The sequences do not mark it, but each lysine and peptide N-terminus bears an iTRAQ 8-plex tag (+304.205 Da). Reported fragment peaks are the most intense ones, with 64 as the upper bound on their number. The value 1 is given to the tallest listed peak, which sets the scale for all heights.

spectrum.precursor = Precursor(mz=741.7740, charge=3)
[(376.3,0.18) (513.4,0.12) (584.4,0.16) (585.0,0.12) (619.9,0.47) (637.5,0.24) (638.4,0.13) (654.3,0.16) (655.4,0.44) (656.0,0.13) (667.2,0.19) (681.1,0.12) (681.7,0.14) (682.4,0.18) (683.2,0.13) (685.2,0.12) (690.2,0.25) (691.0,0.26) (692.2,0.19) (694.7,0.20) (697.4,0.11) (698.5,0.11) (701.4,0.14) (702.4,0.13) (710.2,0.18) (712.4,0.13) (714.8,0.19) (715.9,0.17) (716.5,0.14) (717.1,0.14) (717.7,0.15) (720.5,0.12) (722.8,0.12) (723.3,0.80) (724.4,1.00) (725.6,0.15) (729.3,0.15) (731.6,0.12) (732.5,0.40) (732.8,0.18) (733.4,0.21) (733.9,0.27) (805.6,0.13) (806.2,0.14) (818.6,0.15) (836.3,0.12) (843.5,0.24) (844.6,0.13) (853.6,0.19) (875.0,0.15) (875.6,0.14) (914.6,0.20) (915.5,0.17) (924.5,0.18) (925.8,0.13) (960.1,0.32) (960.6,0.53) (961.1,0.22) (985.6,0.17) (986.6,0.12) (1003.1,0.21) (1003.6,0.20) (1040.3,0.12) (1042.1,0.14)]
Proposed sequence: AVLKFAAATGATPIAGR
Confidence in the match: very high
Close rivals: none in contention
Mods: only the fixed ones
Formula: C87[13C]14H171N27[15N]2O26
Precursor mass error: -16.1 ppm
Bond coverage: 8 of 16
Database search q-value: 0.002
Order taken from the database: K4-A6, T9-A11, P13-R17
What each peak is:
- 376.3: b1
- 513.4: y5
- 619.9: b6^2
- 655.4: b7^2
- 691.0: b8^2
- 732.5: b9-H2O^2
- 805.6: b11^2
- 818.6: y14^2
- 843.5: y9
- 844.6: y9 M+1
- 875.0: y15^2
- 914.6: y10
- 924.5: y16^2
- 985.6: y11
- 986.6: y11 M+1

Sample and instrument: The sample is from Rattus norvegicus. The sample was digested using trypsin. Mass spectrometer: Orbitrap Fusion. Fragmentation method: CID. MS2 resolution: low (0.5 m/z tolerance).